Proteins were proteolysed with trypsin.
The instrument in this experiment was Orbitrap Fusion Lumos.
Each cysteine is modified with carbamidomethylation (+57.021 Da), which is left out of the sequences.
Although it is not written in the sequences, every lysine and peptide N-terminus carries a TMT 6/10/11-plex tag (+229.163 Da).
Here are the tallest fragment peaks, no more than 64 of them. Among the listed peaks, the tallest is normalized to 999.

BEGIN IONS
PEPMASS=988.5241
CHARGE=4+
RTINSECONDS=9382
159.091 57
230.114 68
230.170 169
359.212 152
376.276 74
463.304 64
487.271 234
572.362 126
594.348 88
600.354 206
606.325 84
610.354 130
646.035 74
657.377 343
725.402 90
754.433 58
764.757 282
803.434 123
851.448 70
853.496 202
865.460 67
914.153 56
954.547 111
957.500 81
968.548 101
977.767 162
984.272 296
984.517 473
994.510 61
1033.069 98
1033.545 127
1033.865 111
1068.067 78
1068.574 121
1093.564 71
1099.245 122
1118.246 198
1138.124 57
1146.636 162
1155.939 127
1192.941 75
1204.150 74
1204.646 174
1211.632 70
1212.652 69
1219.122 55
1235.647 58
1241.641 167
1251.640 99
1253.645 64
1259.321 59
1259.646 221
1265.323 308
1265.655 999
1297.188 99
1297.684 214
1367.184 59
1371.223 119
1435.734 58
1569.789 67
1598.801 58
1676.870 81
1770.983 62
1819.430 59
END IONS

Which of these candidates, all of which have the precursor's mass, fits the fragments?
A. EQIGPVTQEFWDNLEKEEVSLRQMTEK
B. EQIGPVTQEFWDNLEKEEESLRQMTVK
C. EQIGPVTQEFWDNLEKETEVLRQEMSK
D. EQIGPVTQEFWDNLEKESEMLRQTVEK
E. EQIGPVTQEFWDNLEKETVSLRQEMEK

Answer: C
Per candidate, the matched b and y ions number 21 for A, 20 for B, 24 for C, 20 for D and 20 for E.

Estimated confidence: confident
Fragment ions: {"Imm-W": 159.09, "int(TQ)": 230.11, "tag ion": 230.17, "b1": 359.21, "y1": 376.28, "y2": 463.30, "b2": 487.27, "a3": 572.36, "y3": 594.35, "b3": 600.35, "y8 2+": 610.35, "y12 3+": 646.04, "b4": 657.38, "y10 2+": 725.40, "b5": 754.43, "y15 3+": 764.76, "y5": 851.45, "b6": 853.50, "y18 3+": 914.15, "b7": 954.55, "y12 2+": 968.55, "precursor-NH3 4+": 984.27, "precursor-NH3 4+ isotope": 984.52, "y13 2+": 1033.07, "y21 3+": 1033.55, "y15-NH3 2+": 1138.12, "y15 2+": 1146.64, "y16 2+": 1204.15, "y16 2+ isotope": 1204.65, "b9": 1211.63, "b17 2+": 1251.64, "y17 2+": 1297.19, "y17 2+ isotope": 1297.68}